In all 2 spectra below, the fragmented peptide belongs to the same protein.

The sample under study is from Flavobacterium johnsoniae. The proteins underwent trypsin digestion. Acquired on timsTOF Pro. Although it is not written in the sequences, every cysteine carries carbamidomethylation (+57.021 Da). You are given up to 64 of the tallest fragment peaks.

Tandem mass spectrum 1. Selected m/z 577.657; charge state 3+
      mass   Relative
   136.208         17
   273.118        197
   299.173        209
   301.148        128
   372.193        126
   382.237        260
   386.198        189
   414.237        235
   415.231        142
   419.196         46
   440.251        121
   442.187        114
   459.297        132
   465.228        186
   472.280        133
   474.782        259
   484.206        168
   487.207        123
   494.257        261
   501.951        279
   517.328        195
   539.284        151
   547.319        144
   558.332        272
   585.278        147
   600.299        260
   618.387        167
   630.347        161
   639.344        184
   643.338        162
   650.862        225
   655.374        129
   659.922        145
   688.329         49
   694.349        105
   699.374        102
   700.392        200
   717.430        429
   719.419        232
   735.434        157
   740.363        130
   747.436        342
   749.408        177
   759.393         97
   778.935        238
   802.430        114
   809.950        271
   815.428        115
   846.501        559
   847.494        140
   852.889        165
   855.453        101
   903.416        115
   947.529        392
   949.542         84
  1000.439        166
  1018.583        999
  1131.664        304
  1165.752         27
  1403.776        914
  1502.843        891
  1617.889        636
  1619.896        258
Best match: IDVSNALATVETKLEK - confident
Matched peaks: 273.118 internal-SNA, 299.173 internal-NAL, 415.231 y7-17^2, 472.280 internal-ETKL, 517.328 y4, 600.299 b6, 618.387 y5, 747.436 y6, 846.501 y7, 947.529 y8, 1018.583 y9, 1131.664 y10, 1403.776 y13, 1502.843 y14, 1617.889 y15

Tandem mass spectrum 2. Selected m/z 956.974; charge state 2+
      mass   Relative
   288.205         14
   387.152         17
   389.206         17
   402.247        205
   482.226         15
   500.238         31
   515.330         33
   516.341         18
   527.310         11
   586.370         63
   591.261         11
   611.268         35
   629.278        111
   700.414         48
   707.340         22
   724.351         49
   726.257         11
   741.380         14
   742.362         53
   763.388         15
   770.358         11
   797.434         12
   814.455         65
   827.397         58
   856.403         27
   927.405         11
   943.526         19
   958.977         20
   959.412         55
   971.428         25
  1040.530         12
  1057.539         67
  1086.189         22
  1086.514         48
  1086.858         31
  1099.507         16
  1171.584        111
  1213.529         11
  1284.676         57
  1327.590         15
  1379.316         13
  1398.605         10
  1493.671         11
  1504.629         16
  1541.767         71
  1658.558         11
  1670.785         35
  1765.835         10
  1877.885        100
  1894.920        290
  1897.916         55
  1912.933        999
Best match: EIEQELNDQNNAINIR - confident
Matched peaks: 288.205 y2, 387.152 internal-EQE, 402.247 y3, 482.226 b4-18, 500.238 b4, 515.330 y4, 586.370 y5, 611.268 b5-18, 629.278 b5, 700.414 y6, 724.351 b6-18, 742.362 b6, 797.434 y7-17, 814.455 y7, 827.397 y14-17^2, 856.403 b7, 971.428 b8, 1040.530 y9-17, 1057.539 y9, 1099.507 b9, 1171.584 y10, 1213.529 b10, 1284.676 y11, 1327.590 b11, 1398.605 b12, 1493.671 b13-18, 1541.767 y13, 1670.785 y14, 1912.933 prec

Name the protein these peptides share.
MscS Mechanosensitive ion channel (Fjoh_2049, A5FI89).

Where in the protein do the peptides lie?
EIEQELNDQNNAINIR (114-129), IDVSNALATVETKLEK (199-214).

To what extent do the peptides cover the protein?
Sequence coverage is 4% (32 of 783 residues).